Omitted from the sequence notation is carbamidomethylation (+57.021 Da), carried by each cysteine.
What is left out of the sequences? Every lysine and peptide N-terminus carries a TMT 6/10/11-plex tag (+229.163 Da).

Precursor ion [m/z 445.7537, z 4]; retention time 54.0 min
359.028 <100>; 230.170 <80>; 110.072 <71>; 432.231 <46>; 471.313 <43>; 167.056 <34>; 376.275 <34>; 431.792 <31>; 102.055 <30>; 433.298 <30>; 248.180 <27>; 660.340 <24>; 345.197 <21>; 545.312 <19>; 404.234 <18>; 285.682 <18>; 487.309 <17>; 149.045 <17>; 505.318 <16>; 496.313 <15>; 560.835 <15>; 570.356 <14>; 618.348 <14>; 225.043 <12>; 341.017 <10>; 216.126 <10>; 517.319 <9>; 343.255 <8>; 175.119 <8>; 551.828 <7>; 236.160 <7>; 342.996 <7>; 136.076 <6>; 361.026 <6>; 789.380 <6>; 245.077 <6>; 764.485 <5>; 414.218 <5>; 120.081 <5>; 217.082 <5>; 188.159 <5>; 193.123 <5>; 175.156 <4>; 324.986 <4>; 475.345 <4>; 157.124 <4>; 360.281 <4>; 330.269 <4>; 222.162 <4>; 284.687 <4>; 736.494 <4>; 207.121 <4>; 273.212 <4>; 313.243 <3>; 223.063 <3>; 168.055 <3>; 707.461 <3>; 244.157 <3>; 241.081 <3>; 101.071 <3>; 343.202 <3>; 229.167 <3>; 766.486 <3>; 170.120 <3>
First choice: DSLDEEKEK (confident)
Mods: only the fixed ones; Elemental formula: C68[13C]12H133N14[15N]3O27; Calculated mass: 1778.9870 Da; Precursor mass error: -0.8 ppm; Explained intensity: 44%; Backbone bonds with an ion: 8 of 8; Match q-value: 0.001; Taxon: Bos taurus; Residues the ladder does not order: none
Peak assignments:
359.028 <100> "unassigned"; 230.170 <80> "tag ion"; 110.072 <71> "unassigned"; 432.231 <46> "b2+"; 471.313 <43> "unassigned"; 167.056 <34> "unassigned"; 376.275 <34> "y1+"; 431.792 <31> "y3++"; 102.055 <30> "imm E"; 433.298 <30> "unassigned"; 248.180 <27> "unassigned"; 660.340 <24> "b4+"; 345.197 <21> "b1+"; 545.312 <19> "b3+"; 404.234 <18> "a2+"; 285.682 <18> "unassigned"; 487.309 <17> "y2-H2O+"; 149.045 <17> "unassigned"; 505.318 <16> "y2+"; 496.313 <15> "y4++"; 560.835 <15> "y5++"; 570.356 <14> "unassigned"; 618.348 <14> "y6++"; 225.043 <12> "unassigned"; 341.017 <10> "unassigned"; 216.126 <10> "unassigned"; 517.319 <9> "a3+"; 343.255 <8> "unassigned"; 175.119 <8> "unassigned"; 551.828 <7> "y5-H2O++"; 236.160 <7> "unassigned"; 342.996 <7> "unassigned"; 136.076 <6> "unassigned"; 361.026 <6> "unassigned"; 789.380 <6> "b5+"; 245.077 <6> "unassigned"; 764.485 <5> "unassigned"; 414.218 <5> "b2-H2O+"; 120.081 <5> "unassigned"; 217.082 <5> "unassigned"; 188.159 <5> "unassigned"; 193.123 <5> "unassigned"; 175.156 <4> "unassigned"; 324.986 <4> "unassigned"; 475.345 <4> "unassigned"; 157.124 <4> "unassigned"; 360.281 <4> "unassigned"; 330.269 <4> "unassigned"; 222.162 <4> "unassigned"; 284.687 <4> "unassigned"; 736.494 <4> "unassigned"; 207.121 <4> "unassigned"; 273.212 <4> "unassigned"; 313.243 <3> "unassigned"; 223.063 <3> "unassigned"; 168.055 <3> "unassigned"; 707.461 <3> "unassigned"; 244.157 <3> "y2-H2O++"; 241.081 <3> "unassigned"; 101.071 <3> "unassigned"; 343.202 <3> "unassigned"; 229.167 <3> "unassigned"; 766.486 <3> "unassigned"; 170.120 <3> "unassigned"

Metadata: Species of origin: Bos taurus. Naturally occurring bovine mastitis was studied by quantifying milk and serum proteome changes in healthy cows, cows with subclinical mastitis and cows with clinical mastitis. Samples from individual cows were TMT sixplex labelled together with a pooled internal standard and analysed by shotgun LC-MS/MS; these runs are the serum sets. Conditions of this sample: material: serum. Cleavage enzyme: trypsin. MS instrument: Q Exactive.